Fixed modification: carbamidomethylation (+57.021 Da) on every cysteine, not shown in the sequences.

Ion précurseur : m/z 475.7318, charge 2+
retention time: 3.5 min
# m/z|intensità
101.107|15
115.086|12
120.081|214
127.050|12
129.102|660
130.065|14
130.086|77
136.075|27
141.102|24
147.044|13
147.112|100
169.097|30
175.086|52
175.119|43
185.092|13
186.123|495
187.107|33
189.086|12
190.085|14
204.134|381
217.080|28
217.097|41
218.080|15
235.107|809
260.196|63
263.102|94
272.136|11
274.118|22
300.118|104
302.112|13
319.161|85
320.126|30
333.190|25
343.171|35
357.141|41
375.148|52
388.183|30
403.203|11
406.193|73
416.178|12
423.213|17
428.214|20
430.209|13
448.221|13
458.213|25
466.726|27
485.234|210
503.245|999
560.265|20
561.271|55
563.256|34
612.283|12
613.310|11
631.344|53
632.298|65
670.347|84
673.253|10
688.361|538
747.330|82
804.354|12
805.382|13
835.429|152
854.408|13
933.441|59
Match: DFGKPSDGK
ID confidence: 0.99
Formula: C41H63N11O15 | Matched intensity: 87% | Cleavages seen: 8 of 8 | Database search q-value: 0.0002
Interpreted peaks:
101.107,immonium K
120.081,immonium F
129.102,y1-H2O
130.086,y1-NH3
147.112,y1
185.092,int PS
186.123,y2-H2O
187.107,y2-NH3
204.134,y2
235.107,a2
263.102,b2
300.118,int PSD
302.112,b3-H2O
319.161,y3
320.126,b3
333.190,int FGK
357.141,int PSDG
388.183,y4-H2O
406.193,y4
428.214,int KPSD
430.209,b4-H2O
448.221,b4
466.726,p-H2O^2
485.234,y5-H2O
503.245,y5
631.344,y6
632.298,b6
670.347,y7-H2O
688.361,y7
747.330,b7
804.354,b8
835.429,y8

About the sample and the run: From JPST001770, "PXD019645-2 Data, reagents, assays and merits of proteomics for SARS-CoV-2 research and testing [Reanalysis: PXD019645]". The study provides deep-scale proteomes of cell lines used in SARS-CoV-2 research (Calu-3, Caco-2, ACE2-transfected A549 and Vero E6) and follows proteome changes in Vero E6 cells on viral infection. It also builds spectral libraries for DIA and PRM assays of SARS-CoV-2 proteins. The protease here was trypsin. The measurements were made on Orbitrap Fusion Lumos.